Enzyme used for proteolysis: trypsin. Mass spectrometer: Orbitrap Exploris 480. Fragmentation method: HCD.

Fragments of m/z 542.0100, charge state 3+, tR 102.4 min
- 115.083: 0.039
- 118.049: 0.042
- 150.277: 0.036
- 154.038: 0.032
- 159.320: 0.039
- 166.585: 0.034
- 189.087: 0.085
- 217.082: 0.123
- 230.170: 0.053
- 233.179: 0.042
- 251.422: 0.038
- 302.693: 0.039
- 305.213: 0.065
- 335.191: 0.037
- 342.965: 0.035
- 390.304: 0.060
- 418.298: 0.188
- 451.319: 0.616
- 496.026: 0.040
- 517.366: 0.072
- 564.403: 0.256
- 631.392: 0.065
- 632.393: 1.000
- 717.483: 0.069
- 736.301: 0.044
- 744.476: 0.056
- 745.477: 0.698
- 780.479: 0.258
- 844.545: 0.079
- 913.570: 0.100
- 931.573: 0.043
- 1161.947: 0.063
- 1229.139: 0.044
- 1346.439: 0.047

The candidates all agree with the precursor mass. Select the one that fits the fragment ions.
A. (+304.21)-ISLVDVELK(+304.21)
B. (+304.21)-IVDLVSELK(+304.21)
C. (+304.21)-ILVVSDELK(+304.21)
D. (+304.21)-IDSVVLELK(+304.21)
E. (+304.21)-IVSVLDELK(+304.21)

B, that is, (+304.21)-IVDLVSELK(+304.21). Per candidate, the matched b and y ions number 5 for A, 9 for B, 4 for C, 4 for D and 5 for E.

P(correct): 99%
Peak identities: 451.319 [y1], 564.403 [y2], 780.479 [y4], 418.298 [b1], 517.366 [b2], 632.393 [b3], 745.477 [b4], 844.545 [b5], 931.573 [b6], 913.570 [b6-H2O], 390.304 [a1], 717.483 [a4], 189.087 [internal SE-CO], 217.082 [internal SE], 305.213 [intact tag]